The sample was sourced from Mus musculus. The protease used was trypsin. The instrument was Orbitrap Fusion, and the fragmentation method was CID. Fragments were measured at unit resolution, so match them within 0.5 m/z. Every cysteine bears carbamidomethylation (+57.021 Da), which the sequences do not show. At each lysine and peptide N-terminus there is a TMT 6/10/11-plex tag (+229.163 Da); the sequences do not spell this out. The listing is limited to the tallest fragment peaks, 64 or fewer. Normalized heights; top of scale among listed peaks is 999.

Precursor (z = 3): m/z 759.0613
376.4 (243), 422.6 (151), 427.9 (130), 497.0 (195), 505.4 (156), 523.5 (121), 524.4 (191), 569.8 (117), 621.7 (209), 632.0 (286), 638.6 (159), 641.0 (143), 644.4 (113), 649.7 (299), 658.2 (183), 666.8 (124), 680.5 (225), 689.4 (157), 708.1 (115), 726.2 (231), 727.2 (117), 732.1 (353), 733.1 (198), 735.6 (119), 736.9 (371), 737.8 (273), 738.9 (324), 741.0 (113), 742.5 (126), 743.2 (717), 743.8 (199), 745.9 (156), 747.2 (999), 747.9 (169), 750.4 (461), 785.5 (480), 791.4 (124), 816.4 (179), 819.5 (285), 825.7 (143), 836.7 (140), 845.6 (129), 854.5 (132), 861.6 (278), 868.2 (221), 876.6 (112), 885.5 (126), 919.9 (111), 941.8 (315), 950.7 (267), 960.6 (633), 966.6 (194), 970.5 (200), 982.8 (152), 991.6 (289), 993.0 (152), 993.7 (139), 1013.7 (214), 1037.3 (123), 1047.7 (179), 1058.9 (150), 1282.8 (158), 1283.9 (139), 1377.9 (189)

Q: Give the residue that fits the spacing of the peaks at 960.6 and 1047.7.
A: Gap of 87.1 observed, consistent with residue mass 87.0 for serine (S).

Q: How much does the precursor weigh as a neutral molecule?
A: Subtract 1.00728 from the m/z and multiply the result by 3: 2274.162 Da.

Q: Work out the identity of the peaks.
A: 376.4 is y1 +K; 523.5 is y2 +F; 785.5 is y4 +M[Oxidation]D; 1013.7 is y6 +DL; 708.1 is y10++; 743.2 is y11++ +A; 966.6 is y15++; 861.6 is b6; 960.6 is b7 +V; 1047.7 is b8 +S; 524.4 is b8++; 632.0 is b10++ +NT; 1377.9 is b11 +D; 689.4 is b11++; 745.9 is b12++ +L; 819.5 is b13++ +M[Oxidation]; 950.7 is b15++ +DF; 505.4 is y2-H2O; 680.5 is b11-H2O++; 736.9 is b12-H2O++; 941.8 is b15-H2O++

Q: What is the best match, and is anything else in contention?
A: NPVYSAVSNTDLM[Oxidation]DFK, confident, 99%

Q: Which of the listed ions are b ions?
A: b6, b7, b8, b10, b11, b12, b13 and b15.

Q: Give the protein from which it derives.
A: Natriuretic peptides A (Nppa, P05125), residues 25 to 40.

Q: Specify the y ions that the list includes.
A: y1, y2, y4, y6, y10, y11 and y15.

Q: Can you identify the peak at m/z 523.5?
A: The ion at m/z 523.5 is y2, corresponding to the last 2 residues (FK), charge 1+.